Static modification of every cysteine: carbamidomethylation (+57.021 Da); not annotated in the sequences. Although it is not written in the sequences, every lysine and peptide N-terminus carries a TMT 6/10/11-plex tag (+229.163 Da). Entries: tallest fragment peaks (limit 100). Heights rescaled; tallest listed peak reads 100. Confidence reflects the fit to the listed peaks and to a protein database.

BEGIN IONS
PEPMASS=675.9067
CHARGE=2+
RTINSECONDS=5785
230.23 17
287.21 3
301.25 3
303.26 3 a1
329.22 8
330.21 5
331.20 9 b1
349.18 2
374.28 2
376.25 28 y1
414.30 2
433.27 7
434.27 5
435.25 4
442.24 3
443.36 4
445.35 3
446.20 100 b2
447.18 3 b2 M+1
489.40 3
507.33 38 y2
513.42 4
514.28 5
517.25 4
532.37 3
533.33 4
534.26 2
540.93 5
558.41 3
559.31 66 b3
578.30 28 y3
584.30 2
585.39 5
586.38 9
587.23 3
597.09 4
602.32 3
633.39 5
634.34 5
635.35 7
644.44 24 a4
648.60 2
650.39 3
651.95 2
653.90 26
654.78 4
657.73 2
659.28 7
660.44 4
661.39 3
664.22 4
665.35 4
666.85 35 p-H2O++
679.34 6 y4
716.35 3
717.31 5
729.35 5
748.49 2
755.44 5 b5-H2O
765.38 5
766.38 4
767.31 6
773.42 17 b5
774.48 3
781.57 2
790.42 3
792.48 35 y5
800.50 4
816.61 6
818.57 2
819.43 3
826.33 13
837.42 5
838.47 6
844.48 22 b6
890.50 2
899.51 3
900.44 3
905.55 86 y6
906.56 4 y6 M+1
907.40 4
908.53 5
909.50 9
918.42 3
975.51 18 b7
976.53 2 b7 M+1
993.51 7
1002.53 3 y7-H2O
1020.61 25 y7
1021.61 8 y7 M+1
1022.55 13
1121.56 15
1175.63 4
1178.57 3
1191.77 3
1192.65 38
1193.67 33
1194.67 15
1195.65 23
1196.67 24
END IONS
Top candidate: TDLITAMK
Conf.: near certain, 99%
PTMs: only the fixed ones
Formula: C54[13C]8H109N11[15N]2O17S
Theoretical neutral mass: 1349.7994 Da
Mass error: -0.4 ppm
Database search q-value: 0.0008
Neutral mass: 1349.799 Da

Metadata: Sampled organism(s): Homo sapiens. Sample conditions: run type: fraction series; strain: Jurkat; material: cells; health: T-cell acute lymphoblastic leukemia cell line; time: 4 hours; tmt channels: vehicle (DMSO) x3, ALV1 1 µM, ALV2 1 µM; fraction: 6. Proteins were proteolysed with trypsin. Tandem mass spectra were obtained on Orbitrap Fusion Lumos by means of CID fragmentation. Low-resolution MS/MS; allow 0.5 m/z on fragment masses.